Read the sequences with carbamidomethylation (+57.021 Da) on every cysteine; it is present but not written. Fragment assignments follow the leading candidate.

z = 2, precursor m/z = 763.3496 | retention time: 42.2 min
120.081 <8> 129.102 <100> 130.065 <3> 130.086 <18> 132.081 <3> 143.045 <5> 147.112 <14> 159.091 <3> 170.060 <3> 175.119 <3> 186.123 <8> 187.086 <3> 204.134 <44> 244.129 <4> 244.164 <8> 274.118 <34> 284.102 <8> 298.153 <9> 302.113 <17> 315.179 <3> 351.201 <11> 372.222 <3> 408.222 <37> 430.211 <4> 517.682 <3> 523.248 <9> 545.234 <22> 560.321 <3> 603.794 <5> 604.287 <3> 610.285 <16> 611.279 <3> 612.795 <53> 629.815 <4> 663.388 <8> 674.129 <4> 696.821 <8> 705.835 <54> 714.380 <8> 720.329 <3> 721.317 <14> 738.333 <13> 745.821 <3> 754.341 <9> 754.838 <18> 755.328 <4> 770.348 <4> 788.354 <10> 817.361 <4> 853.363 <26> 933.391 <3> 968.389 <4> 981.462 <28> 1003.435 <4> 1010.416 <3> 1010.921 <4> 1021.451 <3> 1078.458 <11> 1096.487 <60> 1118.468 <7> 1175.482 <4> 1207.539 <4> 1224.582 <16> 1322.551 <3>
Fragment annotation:
147.112: y1
204.134: y2
351.201: y3
408.222: y4
523.248: y5
610.285: y6
738.333: y7
853.363: y8
981.462: y9
1096.487: y10
1224.582: y11
612.795: y11 2+
705.835: y12 2+
302.113: b2
430.211: b3
545.234: b4
788.354: b6
1003.435: b8
1118.468: b9
1175.482: b10
1322.551: b11
129.102: y1-H2O
130.086: y1-NH3
186.123: y2-H2O
720.329: y7-H2O
721.317: y7-NH3
1207.539: y11-NH3
603.794: y11-H2O 2+
604.287: y11-NH3 2+
696.821: y12-H2O 2+
284.102: b2-H2O
770.348: b6-H2O
274.118: a2
754.341: prec-H2O 2+
754.838: prec-NH3 2+
244.129: int(KD)
315.179: int(WK)
372.222: int(KDK)
120.081: immonium F
159.091: immonium W
Candidate sequences: {"DWKDKDQSDGFGK": 0.99}
Mods: none
Elemental formula: C66H96N18O24
Intensity explained: 87%
Species: Mus musculus
Measured neutral mass: 1524.685 Da

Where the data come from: The sample analysed here came from Mus musculus. Proteolytic enzyme: trypsin. The instrument was Q Exactive Plus.